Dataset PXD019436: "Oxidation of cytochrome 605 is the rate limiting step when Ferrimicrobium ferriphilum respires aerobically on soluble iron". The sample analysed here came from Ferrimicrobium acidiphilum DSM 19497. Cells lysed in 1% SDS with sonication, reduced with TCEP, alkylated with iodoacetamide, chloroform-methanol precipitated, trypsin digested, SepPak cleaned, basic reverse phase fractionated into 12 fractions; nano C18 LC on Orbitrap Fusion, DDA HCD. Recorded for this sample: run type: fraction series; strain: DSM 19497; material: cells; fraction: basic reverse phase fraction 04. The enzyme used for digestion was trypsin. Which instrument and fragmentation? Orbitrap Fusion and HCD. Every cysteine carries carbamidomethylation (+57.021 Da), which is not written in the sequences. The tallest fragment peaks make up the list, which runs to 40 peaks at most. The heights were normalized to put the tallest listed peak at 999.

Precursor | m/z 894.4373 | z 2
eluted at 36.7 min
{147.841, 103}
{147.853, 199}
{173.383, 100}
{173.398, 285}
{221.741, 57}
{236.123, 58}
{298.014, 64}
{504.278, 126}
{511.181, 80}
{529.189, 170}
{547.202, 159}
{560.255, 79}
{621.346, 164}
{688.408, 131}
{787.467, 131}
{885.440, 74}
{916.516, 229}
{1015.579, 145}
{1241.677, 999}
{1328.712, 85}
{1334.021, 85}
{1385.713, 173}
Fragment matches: 1241.677 [y(11)]; 916.516 [y(8)]; 1385.713 [y(13)]; 529.189 [b(6)-H2O]; 621.346 [y(11)^2+]; 547.202 [b(6)]; 1015.579 [y(9)]; 688.408 [y(6)]; 787.467 [y(7)]; 504.278 [y(4)]; 1328.712 [y(12)]; 885.440 [p-H2O^2+]
Top hit: EGDTGSPEVQ[Deamidated]VAILTDR
Estimated probability: 99%
Modified residues: deamidation on Q10
Chemical formula: C74H122N20O31
Monoisotopic mass: 1786.8585 Da
Explained intensity: 70%
Backbone bonds with an ion: 8 of 16
Order not shown by the fragments: E1-T4, P7-E8, A12-I13, L14-R17